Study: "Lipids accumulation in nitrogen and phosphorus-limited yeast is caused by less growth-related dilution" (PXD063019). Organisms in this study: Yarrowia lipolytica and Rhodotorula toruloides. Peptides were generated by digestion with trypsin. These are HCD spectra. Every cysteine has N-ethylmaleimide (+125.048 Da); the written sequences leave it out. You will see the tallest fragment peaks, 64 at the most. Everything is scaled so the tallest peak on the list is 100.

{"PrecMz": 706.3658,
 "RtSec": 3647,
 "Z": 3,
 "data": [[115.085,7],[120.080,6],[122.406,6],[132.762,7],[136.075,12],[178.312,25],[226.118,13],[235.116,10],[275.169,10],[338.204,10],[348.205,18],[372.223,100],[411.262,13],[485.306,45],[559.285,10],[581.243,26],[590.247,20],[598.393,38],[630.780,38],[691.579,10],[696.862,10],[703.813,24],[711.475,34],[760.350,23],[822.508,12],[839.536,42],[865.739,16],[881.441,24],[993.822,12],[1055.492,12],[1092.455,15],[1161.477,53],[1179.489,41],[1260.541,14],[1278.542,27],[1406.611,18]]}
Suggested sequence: HPIPNTDDSDSVQIIIPQK [50%] or HPIPNTDDSDSVQIILPQK [50%]
The sequence fits with Ile and with Leu.
Precursor neutral mass: 2116.076 Da
Annotation, assuming the first: 275.169: y2; 372.223: y3; 485.306: y4; 598.393: y5; 711.475: y6; 839.536: y7; 235.116: b2; 348.205: b3; 1092.455: b10; 1179.489: b11; 590.247: b11++; 1278.542: b12; 1406.611: b13; 703.813: b13++; 760.350: b14++; 822.508: y7-NH3; 1161.477: b11-H2O; 581.243: b11-H2O++; 1260.541: b12-H2O; 630.780: b12-H2O++; 226.118: int. PQ